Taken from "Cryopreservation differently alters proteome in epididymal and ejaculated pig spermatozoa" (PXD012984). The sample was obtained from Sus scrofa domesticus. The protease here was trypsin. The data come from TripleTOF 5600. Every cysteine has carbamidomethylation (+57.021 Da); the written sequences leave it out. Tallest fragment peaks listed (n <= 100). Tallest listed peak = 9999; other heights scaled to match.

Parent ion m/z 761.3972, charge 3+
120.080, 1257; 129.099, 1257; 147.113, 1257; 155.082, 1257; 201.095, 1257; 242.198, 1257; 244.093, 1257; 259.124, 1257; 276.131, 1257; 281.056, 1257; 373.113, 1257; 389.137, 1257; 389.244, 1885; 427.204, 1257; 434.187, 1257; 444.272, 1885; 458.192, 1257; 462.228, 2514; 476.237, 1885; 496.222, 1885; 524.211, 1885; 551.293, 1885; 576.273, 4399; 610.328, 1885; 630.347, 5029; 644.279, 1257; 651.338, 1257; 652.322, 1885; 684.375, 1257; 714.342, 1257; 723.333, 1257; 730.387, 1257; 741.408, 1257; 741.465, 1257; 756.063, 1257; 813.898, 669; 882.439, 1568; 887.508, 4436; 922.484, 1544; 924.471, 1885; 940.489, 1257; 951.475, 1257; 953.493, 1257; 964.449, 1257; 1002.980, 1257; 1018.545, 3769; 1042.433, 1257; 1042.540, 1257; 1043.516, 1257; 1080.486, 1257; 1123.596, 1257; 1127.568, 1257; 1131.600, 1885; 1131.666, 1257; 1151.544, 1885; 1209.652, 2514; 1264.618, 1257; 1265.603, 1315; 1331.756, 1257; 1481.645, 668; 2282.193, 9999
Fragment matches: 2282.193 precursor+, 887.508 y7+, 576.273 b11++, 1018.545 y8+, 389.244 y3+, 444.272 y7++, 476.237 b9++, 524.211 b5+, 652.322 b6+, 1151.544 b11+, 147.113 y1+, 741.465 y6-NH3+, 951.475 b9+, 1002.980 b18-H2O++, 1080.486 b10+, 1131.666 y9+, 1264.618 b12+
Best candidate: SGNQHKAEVEAIMEQLKELK
Chance of being right: 90%
Close rivals: nothing close
Elemental formula: C97H164N28O33S
Mass error: -1.7 ppm
Matched intensity: 40%
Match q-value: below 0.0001
Observed mass: 2281.170 Da